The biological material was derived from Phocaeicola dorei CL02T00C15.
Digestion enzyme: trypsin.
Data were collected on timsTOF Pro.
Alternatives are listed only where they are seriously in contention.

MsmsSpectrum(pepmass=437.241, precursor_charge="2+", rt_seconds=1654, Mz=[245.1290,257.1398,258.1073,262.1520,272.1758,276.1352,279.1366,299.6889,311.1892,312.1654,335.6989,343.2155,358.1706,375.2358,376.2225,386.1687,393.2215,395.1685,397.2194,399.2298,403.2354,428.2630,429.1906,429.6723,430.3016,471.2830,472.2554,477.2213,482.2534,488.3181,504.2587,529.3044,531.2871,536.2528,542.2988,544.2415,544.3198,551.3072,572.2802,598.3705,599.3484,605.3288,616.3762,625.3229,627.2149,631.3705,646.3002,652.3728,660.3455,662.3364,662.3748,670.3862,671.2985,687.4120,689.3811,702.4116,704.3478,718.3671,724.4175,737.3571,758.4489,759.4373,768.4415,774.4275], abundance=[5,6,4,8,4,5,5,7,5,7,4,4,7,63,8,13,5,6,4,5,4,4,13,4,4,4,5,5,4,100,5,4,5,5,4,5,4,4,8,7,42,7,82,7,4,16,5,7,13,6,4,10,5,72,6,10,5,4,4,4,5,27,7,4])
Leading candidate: DAAQIISR
Chance of being right: 99%
Modifications: none
Calculated mass: 872.4716 Da
Cleavages seen: 6 of 7
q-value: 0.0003
Neutral mass: 872.467 Da
Residues the ladder does not order: S7-R8
Identified fragments: 258.1073 b3 | 262.1520 y2 | 299.6889 y5-H2O++ | 335.6989 y6-NH3++ | 358.1706 a4 | 375.2358 y3 | 386.1687 b4 | 488.3181 y4 | 598.3705 y5-H2O | 599.3484 y5-NH3 | 616.3762 y5 | 670.3862 y6-NH3 | 687.4120 y6 | 758.4489 y7